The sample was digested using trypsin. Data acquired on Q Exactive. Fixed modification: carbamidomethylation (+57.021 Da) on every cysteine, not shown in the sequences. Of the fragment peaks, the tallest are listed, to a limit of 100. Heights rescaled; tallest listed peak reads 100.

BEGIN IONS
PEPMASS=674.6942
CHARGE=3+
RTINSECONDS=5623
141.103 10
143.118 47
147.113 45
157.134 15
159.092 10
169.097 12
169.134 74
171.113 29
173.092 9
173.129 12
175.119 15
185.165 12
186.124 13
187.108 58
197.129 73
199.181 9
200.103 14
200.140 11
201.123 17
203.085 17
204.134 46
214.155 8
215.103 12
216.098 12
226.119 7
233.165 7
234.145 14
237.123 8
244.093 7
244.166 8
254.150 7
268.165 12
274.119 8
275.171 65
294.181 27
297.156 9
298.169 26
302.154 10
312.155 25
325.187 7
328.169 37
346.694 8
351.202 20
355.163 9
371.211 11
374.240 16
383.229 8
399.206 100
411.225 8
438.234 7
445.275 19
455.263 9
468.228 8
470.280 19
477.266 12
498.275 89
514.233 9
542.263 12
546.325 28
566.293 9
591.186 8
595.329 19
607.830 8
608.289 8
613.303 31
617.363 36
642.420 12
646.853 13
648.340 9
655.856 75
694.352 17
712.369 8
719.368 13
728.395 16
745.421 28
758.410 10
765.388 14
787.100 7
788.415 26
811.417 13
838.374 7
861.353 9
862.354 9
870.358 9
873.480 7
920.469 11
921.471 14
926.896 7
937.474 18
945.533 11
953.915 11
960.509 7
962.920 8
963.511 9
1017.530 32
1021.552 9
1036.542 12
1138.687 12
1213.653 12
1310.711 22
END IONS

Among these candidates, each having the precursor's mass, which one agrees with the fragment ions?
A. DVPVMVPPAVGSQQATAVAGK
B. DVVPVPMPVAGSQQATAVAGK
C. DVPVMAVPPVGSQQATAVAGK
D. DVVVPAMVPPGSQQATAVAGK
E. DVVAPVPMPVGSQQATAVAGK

Answer: C

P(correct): 99%
Peak assignments: 147.11 y_1; 204.13 y_2; 275.17 y_3; 374.24 y_4; 445.28 y_5; 546.33 y_6; 617.36 y_7; 745.42 y_8; 873.48 y_9; 960.51 y_10; 1017.53 y_11; 1213.65 y_13; 1310.71 y_14; 655.86 y_14(2+); 215.10 b_2; 312.16 b_3; 411.23 b_4; 542.26 b_5; 613.30 b_6; 712.37 b_7; 186.12 y_2-H2O; 728.40 y_8-NH3; 646.85 y_14-H2O(2+); 187.11 a_2; 383.23 a_4; 254.15 internal PVG; 268.17 internal AVP; 294.18 internal VPP; 302.15 internal VMA; 328.17 internal PVM; 351.20 internal PPVG; 399.21 internal PVMA; 438.23 internal PPVGS; 498.28 internal PVMAV; 566.29 internal PPVGSQ; 595.33 internal PVMAVP